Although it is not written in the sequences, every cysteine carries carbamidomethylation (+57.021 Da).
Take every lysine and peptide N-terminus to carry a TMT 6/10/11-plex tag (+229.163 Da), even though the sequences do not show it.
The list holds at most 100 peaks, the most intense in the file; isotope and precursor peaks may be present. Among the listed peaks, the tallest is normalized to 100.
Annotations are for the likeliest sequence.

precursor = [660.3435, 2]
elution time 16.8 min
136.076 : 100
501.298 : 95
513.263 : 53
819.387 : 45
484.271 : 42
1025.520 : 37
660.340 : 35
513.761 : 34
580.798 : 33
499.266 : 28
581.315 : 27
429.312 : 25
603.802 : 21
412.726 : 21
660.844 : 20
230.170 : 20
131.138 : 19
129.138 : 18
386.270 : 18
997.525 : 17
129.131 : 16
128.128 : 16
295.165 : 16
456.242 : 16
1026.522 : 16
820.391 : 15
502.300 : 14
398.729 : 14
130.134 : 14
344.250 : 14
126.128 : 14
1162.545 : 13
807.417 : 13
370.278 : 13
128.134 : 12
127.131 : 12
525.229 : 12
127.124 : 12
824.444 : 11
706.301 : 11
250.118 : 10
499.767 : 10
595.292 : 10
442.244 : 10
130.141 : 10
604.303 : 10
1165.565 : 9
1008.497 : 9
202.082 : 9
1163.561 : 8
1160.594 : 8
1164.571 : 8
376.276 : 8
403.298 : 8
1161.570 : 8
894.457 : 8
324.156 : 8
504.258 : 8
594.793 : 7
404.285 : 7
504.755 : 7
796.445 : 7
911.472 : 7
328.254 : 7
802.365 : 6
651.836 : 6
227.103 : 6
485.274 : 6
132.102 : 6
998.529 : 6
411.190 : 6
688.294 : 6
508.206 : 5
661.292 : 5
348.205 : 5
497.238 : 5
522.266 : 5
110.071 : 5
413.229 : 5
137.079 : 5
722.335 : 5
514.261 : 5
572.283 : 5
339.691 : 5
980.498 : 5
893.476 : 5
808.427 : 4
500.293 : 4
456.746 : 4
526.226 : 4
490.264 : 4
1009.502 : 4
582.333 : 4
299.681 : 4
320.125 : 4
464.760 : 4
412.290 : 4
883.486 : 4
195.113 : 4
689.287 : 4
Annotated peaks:
132.102,y1
295.165,y2
722.335,y6
819.387,y7
386.270,b1
501.298,b2
348.205,b4++
824.444,b5
412.726,b5++
911.472,b6
456.242,b6++
1025.520,b7
513.263,b7++
594.793,b8++
802.365,y7-NH3
484.271,b2-NH3
339.691,b4-NH3++
807.417,b5-NH3
894.457,b6-NH3
1008.497,b7-NH3
504.258,b7-H2O++
796.445,a5
883.486,a6
997.525,a7
660.340,p++
195.113,internal-PP
202.082,internal-SN
227.103,internal-PE
324.156,internal-PPE
525.229,internal-PPESN
688.294,internal-PPESNY
136.076,imm. Y
230.170,whole tag
126.128,reporter
127.124,reporter
127.131,reporter
128.128,reporter
128.134,reporter
129.131,reporter
129.138,reporter
130.134,reporter
130.141,reporter
131.138,reporter
137.079,imm. Y 13C
413.229,b5++ 13C
456.746,b6++ 13C
485.274,b2-NH3 13C
502.300,b2 13C
513.761,b7++ 13C
514.261,b7++ 13C2
595.292,b8++ 13C
660.844,p++ 13C
808.427,b5-NH3 13C
820.391,y7 13C
998.529,a7 13C
1009.502,b7-NH3 13C
1026.522,b7 13C
Peptide candidates:
#1 RDPPESNYI (almost certain)
Formula: C55[13C]4H91N14[15N]O19
Precursor error: +0.3 ppm
Share of listed intensity explained: 70%
Bond coverage: 8 of 8
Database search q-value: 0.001
Specificity: one end was not made by the enzyme
Order taken from the database: none

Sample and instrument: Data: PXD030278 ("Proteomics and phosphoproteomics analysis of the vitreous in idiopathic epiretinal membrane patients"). Source organism: Homo sapiens. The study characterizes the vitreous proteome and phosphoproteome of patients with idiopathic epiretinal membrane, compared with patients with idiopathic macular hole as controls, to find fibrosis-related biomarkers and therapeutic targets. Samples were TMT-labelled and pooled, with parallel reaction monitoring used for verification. Experimental condition: material: vitreous humor. The protease used was trypsin. MS2 spectra: HCD, acquired on Orbitrap Exploris 480.